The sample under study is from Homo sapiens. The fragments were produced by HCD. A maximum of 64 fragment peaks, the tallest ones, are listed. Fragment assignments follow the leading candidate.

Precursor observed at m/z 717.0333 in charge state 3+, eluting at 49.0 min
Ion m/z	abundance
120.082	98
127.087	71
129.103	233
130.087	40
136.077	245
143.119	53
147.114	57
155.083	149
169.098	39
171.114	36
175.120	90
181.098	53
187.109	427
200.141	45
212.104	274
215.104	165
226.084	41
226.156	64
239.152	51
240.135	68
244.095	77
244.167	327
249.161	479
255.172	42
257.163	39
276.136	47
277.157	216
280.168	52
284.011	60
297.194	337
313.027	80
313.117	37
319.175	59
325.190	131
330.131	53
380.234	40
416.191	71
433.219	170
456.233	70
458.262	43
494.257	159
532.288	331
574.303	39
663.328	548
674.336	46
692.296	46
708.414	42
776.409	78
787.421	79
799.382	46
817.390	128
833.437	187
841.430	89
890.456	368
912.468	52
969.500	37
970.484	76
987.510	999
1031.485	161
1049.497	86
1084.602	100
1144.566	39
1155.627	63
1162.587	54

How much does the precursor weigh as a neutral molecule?
2148.078 Da = 3 × (m/z − 1.00728).

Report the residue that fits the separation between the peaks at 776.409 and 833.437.
The gap comes to 57.028. The residue that fits is glycine (G), residue mass 57.021.

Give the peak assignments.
[(175.12, "y1 +R"), (319.18, "y3 +GS"), (433.22, "y4 +N"), (532.29, "y5 +V"), (663.33, "y6 +M"), (776.41, "y7 +I"), (833.44, "y8 +G"), (890.46, "y9 +G"), (987.51, "y10 +P"), (494.26, "y10(2+)"), (1162.59, "b10"), (416.19, "y4-NH3"), (969.50, "y10-H2O"), (970.48, "y10-NH3"), (127.09, "internal PG-CO"), (143.12, "internal GI-CO"), (155.08, "internal PG"), (171.11, "internal GI"), (212.10, "internal PGG"), (325.19, "internal LPGG"), (456.23, "internal PGGIM"), (120.08, "Imm-F")]

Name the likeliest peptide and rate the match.
IFSHSM(ox)TKTLPGGIMVNGSR
ID confidence: 90%